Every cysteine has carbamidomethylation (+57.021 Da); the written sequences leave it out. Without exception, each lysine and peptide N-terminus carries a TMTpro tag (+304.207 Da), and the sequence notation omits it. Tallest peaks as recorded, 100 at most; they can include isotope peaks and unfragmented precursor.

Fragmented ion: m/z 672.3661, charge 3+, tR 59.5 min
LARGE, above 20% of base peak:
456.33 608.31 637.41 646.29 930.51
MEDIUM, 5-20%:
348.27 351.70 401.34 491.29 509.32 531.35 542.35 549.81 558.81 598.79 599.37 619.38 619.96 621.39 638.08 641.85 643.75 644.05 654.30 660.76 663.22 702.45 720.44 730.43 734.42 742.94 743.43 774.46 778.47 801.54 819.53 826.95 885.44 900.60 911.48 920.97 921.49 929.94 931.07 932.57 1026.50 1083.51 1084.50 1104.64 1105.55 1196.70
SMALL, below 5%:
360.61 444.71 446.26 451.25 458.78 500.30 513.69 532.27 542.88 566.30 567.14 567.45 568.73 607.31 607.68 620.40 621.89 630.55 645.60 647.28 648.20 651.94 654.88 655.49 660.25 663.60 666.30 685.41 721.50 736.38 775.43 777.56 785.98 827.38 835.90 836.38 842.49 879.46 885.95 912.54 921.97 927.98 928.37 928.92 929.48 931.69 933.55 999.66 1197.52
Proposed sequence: SVQTVLGDHQDSVVAR
Confidence: near certain, 99%
Mods: only the fixed ones; Molecular formula: C79[13C]7H144N24[15N]2O29; Mass error: -0.2 ppm; Intensity explained: 37%; Taxon: Streptomyces formicae; Order taken from the database: S1-V2, S12-A15
Peak annotations: y6 at 646.29, y8^2 at 456.33, y10 at 1083.51, y7 at 774.46, b8 at 1104.64, y11^2 at 598.79, b5-H2O at 801.54, b5 at 819.53, y5 at 531.35, b11^2 at 742.94, y11 at 1196.70, b9^2 at 621.39, y8 at 911.48, b15^2 at 920.97, b6 at 932.57, b3 at 619.38, y10^2 or y15^3 at 542.35, b4-H2O at 702.45, b4 at 720.44, y10 isotope at 1084.50, b2 at 491.29, y9 at 1026.50, b8 isotope at 1105.55, y11 isotope at 1197.52, y7 isotope at 775.43, b10^2 at 685.41, y8 isotope at 912.54, b4 isotope at 721.50, y6 isotope at 647.28, y5 isotope at 532.27, b6 isotope at 933.55

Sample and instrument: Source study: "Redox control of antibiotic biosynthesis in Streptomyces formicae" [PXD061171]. Origin (species): Streptomyces formicae. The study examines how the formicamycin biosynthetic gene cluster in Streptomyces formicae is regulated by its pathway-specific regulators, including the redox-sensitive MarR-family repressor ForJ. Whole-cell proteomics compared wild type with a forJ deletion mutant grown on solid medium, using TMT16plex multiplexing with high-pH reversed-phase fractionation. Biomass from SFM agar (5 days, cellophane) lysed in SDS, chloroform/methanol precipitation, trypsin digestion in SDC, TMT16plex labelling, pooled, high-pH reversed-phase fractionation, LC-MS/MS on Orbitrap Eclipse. Conditions of this sample: material: whole-cell biomass; medium: SFM agar; time: 5 days growth. Proteins were digested with trypsin. Acquired on Orbitrap Eclipse with CID. The fragment scans are low resolution (about ±0.5 m/z).